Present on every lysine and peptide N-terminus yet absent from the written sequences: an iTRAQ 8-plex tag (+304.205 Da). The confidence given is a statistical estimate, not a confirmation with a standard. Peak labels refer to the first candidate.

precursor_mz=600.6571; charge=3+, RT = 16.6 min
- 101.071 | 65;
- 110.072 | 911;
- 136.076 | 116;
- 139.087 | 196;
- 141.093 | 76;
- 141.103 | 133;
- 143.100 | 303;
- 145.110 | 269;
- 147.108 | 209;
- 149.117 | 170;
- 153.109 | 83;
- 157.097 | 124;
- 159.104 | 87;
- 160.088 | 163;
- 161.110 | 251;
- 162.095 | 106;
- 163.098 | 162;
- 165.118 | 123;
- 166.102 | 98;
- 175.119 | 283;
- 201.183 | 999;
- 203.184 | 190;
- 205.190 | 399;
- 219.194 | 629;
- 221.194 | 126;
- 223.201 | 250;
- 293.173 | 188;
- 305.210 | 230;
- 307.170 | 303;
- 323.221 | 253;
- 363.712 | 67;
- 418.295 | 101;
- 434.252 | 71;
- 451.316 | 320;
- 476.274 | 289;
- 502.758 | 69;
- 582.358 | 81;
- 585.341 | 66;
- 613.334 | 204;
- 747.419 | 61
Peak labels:
* 451.316 = y1
* 582.358 = y2
* 476.274 = b2
* 613.334 = b3
* 307.170 = b3++
* 363.712 = b4++
* 502.758 = b6++
* 585.341 = a3
* 110.072 = H immonium
* 136.076 = Y immonium
* 305.210 = tag ion
Putative IDs:
1. GNHIYDVDMK [firm]
Mods: only the fixed ones | Theoretical neutral mass: 1798.9497 Da | Error: -0.1 ppm | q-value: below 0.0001 | From protein: Hemopexin (A0A3Q1EJR0) | Residues: 387-396 | Organism: Acanthochromis polyacanthus | Measured neutral mass: 1798.949 Da | Order not fixed by the main ion series: G1-N2, Y5-D6, V7-D8

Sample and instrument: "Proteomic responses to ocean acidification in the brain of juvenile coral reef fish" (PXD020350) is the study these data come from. Sample organism: Acanthochromis polyacanthus. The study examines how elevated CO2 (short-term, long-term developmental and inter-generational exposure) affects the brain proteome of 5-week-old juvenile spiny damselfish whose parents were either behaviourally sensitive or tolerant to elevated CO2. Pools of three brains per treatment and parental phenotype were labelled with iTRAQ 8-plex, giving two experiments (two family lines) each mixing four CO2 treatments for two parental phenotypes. Recorded for this sample: material: whole brain; time: juvenile, 5 weeks old; extract: protein, tryptic peptides, SCX fractionated; mixed channels: control and elevated CO2 (short-term, long-term, inter-generational) for sensitive and tolerant parental phenotypes. Digest: trypsin. The data come from Q Exactive HF.